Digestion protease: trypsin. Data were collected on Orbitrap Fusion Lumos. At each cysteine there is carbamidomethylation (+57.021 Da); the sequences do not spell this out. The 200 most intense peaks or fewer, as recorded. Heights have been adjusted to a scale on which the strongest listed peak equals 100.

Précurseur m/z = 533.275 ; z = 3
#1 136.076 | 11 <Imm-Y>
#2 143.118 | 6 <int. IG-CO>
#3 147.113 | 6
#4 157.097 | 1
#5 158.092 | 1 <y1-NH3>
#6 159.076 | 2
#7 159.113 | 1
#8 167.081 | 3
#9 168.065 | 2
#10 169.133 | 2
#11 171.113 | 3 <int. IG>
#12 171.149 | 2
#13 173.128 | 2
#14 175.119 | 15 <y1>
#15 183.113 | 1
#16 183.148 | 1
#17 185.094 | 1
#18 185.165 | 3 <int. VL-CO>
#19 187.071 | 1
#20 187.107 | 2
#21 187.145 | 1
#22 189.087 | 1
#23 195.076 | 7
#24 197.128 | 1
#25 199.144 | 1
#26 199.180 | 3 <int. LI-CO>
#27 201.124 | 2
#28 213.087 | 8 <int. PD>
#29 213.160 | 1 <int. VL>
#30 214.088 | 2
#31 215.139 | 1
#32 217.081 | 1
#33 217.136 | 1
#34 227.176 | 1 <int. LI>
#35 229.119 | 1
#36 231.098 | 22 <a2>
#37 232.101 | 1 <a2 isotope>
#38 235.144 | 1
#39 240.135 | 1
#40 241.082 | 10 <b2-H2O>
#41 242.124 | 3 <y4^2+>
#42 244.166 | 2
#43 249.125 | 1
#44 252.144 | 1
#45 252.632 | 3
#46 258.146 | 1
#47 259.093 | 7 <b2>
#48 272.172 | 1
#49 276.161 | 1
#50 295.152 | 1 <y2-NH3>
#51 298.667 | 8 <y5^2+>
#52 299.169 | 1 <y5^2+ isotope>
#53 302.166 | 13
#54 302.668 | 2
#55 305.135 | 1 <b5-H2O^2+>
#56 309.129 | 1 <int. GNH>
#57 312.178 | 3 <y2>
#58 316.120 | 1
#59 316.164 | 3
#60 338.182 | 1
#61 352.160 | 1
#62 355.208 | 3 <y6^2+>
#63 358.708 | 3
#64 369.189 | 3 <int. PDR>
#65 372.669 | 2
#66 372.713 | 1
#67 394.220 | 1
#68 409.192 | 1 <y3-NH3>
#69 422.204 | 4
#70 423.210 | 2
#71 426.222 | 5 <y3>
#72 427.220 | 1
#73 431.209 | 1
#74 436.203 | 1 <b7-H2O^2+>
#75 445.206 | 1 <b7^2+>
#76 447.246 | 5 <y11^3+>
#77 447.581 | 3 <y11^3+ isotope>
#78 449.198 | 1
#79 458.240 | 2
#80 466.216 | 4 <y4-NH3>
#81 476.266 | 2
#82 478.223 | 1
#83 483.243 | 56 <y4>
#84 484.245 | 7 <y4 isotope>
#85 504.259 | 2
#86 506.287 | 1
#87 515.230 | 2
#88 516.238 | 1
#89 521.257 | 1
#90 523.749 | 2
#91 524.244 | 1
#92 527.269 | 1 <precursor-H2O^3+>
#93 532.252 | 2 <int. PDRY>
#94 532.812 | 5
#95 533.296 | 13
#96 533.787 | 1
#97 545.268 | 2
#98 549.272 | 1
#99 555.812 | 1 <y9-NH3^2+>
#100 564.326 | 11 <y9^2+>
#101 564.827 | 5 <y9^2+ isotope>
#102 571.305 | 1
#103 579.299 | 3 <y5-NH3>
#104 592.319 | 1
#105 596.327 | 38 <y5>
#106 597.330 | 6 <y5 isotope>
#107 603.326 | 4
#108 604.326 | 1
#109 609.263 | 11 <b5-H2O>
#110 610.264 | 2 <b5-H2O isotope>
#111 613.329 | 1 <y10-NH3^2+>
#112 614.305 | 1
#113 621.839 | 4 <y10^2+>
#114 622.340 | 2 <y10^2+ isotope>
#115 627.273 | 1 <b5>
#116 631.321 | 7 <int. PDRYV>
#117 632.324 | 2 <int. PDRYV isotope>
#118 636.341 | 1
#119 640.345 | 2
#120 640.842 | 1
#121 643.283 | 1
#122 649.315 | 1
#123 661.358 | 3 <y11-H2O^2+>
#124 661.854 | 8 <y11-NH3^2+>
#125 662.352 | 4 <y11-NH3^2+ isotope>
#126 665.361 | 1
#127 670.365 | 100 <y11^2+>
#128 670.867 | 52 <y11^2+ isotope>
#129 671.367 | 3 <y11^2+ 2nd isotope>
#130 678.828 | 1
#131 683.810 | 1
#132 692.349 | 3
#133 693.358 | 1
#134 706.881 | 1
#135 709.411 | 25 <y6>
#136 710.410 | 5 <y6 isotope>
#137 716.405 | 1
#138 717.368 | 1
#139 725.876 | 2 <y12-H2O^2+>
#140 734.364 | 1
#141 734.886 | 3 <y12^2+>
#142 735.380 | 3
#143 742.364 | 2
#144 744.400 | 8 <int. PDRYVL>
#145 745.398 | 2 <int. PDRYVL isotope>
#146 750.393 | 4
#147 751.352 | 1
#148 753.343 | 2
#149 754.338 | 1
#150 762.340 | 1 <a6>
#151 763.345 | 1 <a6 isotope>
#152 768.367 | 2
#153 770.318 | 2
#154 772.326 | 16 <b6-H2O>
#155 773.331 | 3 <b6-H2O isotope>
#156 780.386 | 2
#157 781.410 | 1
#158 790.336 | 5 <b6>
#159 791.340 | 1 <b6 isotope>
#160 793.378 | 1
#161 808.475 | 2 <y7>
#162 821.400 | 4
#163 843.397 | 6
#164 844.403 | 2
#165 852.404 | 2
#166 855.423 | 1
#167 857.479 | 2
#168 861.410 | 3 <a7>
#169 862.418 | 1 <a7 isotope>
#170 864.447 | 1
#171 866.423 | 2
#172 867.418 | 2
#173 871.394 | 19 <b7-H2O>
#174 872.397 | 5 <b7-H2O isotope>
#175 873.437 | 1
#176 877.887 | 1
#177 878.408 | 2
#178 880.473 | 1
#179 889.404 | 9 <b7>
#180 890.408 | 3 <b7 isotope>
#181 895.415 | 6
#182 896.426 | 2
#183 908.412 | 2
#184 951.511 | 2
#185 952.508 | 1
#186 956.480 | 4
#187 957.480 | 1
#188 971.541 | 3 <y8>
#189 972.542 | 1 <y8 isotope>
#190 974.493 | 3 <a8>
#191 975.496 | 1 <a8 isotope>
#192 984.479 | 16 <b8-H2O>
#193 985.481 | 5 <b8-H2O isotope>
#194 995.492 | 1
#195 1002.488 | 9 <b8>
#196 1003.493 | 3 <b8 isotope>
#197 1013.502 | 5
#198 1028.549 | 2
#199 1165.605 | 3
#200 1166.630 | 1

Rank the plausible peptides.
EEPDRYVLIGNHR
How sure: 0.95